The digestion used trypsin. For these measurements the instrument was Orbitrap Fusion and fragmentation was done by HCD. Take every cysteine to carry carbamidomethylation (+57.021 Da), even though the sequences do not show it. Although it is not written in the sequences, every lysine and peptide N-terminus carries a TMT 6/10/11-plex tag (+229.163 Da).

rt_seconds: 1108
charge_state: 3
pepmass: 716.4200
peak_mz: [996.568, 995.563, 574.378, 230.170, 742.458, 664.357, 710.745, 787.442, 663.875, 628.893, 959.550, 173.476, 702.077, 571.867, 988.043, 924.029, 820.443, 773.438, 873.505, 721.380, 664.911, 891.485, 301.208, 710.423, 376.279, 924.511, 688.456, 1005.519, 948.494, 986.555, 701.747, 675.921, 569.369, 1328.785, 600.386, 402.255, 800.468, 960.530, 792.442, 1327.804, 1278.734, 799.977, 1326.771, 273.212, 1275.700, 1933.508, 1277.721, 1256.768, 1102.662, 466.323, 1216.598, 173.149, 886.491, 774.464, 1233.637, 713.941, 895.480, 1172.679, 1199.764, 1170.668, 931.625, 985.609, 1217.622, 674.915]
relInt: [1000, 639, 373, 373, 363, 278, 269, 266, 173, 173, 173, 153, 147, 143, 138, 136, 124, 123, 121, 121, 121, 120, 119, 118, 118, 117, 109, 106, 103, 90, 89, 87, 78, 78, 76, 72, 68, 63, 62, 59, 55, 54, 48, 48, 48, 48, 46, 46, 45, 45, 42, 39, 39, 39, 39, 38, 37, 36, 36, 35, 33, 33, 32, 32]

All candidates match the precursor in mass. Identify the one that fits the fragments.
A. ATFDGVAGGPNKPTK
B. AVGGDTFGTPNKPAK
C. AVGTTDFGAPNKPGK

A, that is, ATFDGVAGGPNKPTK. For the b and y ions, the match counts are 26 for A, 4 for B and 4 for C.

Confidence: firm
Explained peaks: 574.378 -> y3 | 230.170 -> cleaved tag | 742.458 -> y11++ | 664.357 -> b4 | 710.745 -> precursor-NH3+++ | 787.442 -> b12++ | 628.893 -> y8++ | 571.867 -> y6++ | 924.029 -> y14++ | 820.443 -> b6 | 873.505 -> y13++ | 721.380 -> b5 | 891.485 -> b7 | 301.208 -> b1 | 710.423 -> precursor-H2O+++ | 376.279 -> y1 | 1005.519 -> b9 | 948.494 -> b8 | 600.386 -> y7++ | 402.255 -> b2 | 1327.804 -> y9 | 799.977 -> y12++ | 273.212 -> a1 | 1256.768 -> y8 | 466.323 -> y4++ | 1216.598 -> b11 | 886.491 -> b14++ | 713.941 -> y10++ | 1199.764 -> y7 | 931.625 -> y4